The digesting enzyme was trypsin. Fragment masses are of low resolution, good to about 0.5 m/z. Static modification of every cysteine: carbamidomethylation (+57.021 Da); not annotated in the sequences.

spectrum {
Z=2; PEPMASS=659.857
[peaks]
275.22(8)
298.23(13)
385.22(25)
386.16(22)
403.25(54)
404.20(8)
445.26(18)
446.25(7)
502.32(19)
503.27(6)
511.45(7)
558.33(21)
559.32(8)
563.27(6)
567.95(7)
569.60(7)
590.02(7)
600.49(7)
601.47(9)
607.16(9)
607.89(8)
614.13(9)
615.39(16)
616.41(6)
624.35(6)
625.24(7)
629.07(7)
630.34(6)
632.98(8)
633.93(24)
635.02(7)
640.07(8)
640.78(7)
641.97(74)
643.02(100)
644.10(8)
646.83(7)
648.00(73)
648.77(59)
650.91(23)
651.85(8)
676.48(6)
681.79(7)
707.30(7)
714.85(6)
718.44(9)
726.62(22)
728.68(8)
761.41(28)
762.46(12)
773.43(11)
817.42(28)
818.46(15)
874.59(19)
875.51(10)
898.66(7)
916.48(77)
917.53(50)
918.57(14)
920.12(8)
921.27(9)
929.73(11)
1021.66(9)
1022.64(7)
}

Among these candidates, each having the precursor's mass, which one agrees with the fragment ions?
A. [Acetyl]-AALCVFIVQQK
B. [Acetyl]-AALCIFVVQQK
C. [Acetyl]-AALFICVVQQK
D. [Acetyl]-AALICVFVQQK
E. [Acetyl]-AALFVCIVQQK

C. b and y ions that find a matching peak: 11 for A, 11 for B, 15 for C, 9 for D and 12 for E.

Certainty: 99%
Interpreted peaks: 275.22 (y2); 403.25 (y3); 502.32 (y4); 601.47 (y5); 761.41 (y6); 874.59 (y7); 1021.66 (y8); 511.45 (y8++); 567.95 (y9++); 298.23 (b3); 445.26 (b4); 558.33 (b5); 718.44 (b6); 817.42 (b7); 916.48 (b8); 385.22 (y3-H2O); 650.91 (p-H2O++); 404.20 (y3 isotope); 446.25 (b4 isotope); 503.27 (y4 isotope); 559.32 (b5 isotope); 762.46 (y6 isotope); 818.46 (b7 isotope); 875.51 (y7 isotope); 917.53 (b8 isotope); 1022.64 (y8 isotope)